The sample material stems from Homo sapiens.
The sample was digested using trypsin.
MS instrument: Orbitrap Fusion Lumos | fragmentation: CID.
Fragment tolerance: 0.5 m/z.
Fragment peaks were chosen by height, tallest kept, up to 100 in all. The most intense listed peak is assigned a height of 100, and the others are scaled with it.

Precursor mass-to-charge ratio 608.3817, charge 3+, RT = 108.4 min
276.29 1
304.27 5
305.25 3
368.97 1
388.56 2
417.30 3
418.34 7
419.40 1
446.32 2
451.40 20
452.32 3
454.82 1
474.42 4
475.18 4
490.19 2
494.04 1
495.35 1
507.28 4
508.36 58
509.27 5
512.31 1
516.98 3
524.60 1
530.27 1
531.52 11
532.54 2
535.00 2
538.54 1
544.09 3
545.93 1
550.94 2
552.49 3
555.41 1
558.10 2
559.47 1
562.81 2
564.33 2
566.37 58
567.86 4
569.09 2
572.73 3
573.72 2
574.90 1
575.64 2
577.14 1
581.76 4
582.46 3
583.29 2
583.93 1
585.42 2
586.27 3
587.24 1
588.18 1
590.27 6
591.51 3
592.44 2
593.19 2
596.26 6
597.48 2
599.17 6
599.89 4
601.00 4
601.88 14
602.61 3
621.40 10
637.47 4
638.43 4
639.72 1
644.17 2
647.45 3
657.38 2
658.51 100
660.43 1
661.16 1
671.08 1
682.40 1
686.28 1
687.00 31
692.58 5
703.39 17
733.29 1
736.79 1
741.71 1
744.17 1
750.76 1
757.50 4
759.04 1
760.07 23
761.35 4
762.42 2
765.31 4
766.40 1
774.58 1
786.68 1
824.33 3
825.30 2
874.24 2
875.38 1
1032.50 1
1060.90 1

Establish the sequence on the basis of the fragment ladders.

The precursor sits at m/z 608.3817 with charge 3+, so the neutral mass is 1822.123 Da.

With water plus a proton (19.018) as the starting point, the y ladder from the C-terminus reads:
y1 451.40: +432.38 = K(+304.21)
y2 508.36: +56.96 = G
y3 621.40: +113.04 = L/I
y4 692.58: +71.18 = A
Delta mass, final y ion to intact peptide (MH+): 1130.55 = an unassigned stretch

b series, N-terminal residue first, counted from a proton (1.007):
b1 418.34: +417.33 = L/I with the terminal +304.21
b2 531.52: +113.18 = L/I
b4 757.50: +225.98 = possibly E + P, or L/I + L/I

Joining the ladders at b 757.50 and y 692.58: 374.06 = an unassigned stretch

These singly charged ions give only part of the sequence: (tmtpro)-LL(225.98 Da)(374.06 Da)ALGK(tmtpro). L stands for leucine or isoleucine, which have the same mass.

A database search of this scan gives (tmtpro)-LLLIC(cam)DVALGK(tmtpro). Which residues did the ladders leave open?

225.98: LI, 226.168 by calculation
374.06: C(cam)DV, 374.126 by calculation
Its calculated mass is 1822.125 Da, and the precursor gives 1822.123.

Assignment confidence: firm
Identified fragments: 451.40 [y1] | 508.36 [y2] | 621.40 [y3] | 692.58 [y4] | 703.39 [y10^2] | 418.34 [b1] | 531.52 [b2] | 757.50 [b4] | 516.98 [b6^2] | 566.37 [b7^2] | 601.88 [b8^2] | 658.51 [b9^2] | 687.00 [b10^2] | 419.40 [b1 13C] | 452.32 [y1 13C] | 509.27 [y2 13C] | 532.54 [b2 13C]